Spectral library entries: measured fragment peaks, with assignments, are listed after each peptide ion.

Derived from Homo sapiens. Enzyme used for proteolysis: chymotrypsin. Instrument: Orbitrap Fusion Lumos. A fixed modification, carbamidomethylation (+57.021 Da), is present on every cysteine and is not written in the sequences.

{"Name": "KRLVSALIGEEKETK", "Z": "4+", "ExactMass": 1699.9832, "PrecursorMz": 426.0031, "m_z": [101.07, 102.05, 110.07, 112.09, 120.08, 129.10, 130.09, 136.08, 147.11, 156.08, 157.13, 159.08, 166.09, 185.17, 197.13, 199.18, 215.14, 226.67, 233.13, 235.19, 240.13, 248.16, 268.18, 272.16, 370.76, 382.22, 410.71, 417.23, 417.58, 455.28, 467.25, 505.30, 584.35, 634.35, 638.40, 639.87, 655.43, 763.39, 820.41, 933.48], "ab": [14, 23, 77, 14, 82, 100, 14, 37, 14, 19, 16, 15, 41, 14, 18, 29, 26, 31, 18, 15, 14, 26, 19, 14, 17, 19, 32, 15, 18, 24, 41, 16, 15, 20, 30, 18, 16, 14, 75, 20], "annotation": ["", "immonium E", "", "immonium R-NH3", "", "y1-H2O", "y1-NH3", "", "y1", "", "", "", "", "", "", "", "", "", "", "", "", "y2", "b2-NH3", "int(SAL)", "", "", "y7²⁺", "", "", "", "y8²⁺", "y4", "", "y5", "b6-NH3", "", "b6", "y6", "y7", "y8"]}
Match probability: 0.99